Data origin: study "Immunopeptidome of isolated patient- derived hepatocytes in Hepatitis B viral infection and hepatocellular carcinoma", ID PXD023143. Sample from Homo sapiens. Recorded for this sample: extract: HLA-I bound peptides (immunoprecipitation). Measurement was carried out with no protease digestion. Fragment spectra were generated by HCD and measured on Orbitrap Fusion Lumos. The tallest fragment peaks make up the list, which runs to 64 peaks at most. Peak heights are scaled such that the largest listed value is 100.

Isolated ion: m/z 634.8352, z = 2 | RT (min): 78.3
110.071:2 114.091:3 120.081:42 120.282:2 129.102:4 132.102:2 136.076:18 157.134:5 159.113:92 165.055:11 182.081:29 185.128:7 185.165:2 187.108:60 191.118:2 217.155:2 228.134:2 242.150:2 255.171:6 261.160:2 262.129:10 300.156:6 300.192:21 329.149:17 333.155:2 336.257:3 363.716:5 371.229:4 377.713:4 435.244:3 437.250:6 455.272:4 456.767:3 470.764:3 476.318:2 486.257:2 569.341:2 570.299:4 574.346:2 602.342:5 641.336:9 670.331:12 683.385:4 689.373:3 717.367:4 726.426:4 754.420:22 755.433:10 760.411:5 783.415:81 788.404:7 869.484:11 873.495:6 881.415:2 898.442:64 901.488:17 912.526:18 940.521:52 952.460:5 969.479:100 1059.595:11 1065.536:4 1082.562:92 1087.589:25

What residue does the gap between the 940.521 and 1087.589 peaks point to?
The residue matching the gap of 147.068 is phenylalanine (F), residue mass 147.068.

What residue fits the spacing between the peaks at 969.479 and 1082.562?
The peaks are 113.083 apart, matching leucine or isoleucine (L/I) with residue mass 113.084.

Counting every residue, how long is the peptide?
A total of 11 residues.

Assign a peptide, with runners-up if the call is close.
#1 SVIADLRNAFY (99%)

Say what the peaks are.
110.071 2 ?
114.091 3 ?
120.081 42 imm F
120.282 2 ?
129.102 4 ?
132.102 2 ?
136.076 18 imm Y
157.134 5 internal IA-CO
159.113 92 a2
165.055 11 ?
182.081 29 y1
185.128 7 internal IA
185.165 2 ?
187.108 60 b2
191.118 2 ?
217.155 2 ?
228.134 2 ?
242.150 2 ?
255.171 6 ?
261.160 2 ?
262.129 10 ?
300.156 6 internal IAD
300.192 21 b3
329.149 17 y2
333.155 2 internal NAF
336.257 3 ?
363.716 5 ?
371.229 4 b4
377.713 4 ?
435.244 3 b8^2
437.250 6 ?
455.272 4 internal LRNA
456.767 3 ?
470.764 3 b9^2
476.318 2 ?
486.257 2 b5
569.341 2 ?
570.299 4 ?
574.346 2 ?
602.342 5 ?
641.336 9 ?
670.331 12 y5
683.385 4 ?
689.373 3 ?
717.367 4 ?
726.426 4 ?
754.420 22 ?
755.433 10 b7
760.411 5 ?
783.415 81 y6
788.404 7 ?
869.484 11 b8
873.495 6 ?
881.415 2 y7-NH3
898.442 64 y7
901.488 17 ?
912.526 18 a9
940.521 52 b9
952.460 5 y8-NH3
969.479 100 y8
1059.595 11 a10
1065.536 4 y9-NH3
1082.562 92 y9
1087.589 25 b10